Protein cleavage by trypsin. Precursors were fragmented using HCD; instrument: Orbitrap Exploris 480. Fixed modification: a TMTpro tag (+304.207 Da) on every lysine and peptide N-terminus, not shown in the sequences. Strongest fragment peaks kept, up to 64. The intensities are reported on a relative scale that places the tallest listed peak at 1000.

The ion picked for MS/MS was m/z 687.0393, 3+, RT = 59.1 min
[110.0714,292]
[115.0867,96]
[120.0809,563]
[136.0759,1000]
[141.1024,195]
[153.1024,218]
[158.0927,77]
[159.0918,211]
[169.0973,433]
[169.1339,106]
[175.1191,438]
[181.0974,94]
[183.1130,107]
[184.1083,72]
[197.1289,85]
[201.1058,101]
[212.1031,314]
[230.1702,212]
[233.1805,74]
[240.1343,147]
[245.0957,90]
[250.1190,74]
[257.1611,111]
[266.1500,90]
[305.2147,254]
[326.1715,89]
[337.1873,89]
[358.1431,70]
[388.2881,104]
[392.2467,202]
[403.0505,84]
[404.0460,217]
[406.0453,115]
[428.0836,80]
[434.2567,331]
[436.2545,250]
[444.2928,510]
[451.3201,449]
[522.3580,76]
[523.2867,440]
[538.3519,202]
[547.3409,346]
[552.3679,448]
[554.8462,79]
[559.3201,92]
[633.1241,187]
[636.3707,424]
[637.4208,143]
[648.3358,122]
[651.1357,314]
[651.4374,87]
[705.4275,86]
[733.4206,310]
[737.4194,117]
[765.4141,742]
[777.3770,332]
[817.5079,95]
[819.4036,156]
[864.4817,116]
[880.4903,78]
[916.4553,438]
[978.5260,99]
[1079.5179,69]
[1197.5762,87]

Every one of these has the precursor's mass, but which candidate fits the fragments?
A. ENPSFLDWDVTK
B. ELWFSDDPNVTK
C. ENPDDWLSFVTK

The answer is B, ELWFSDDPNVTK. In terms of matched b and y ions, the counts are 4 for A, 8 for B and 4 for C.

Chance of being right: 0.99
Peak annotations: Imm-F = 120.08, y1 = 451.32, y2 = 552.37, b2 = 547.34, b1 = 434.26, b3 = 733.42, intact tag = 305.21, Imm-W = 159.09, y3 = 651.44, b7 = 1197.58, a3 = 705.43, b4 = 880.49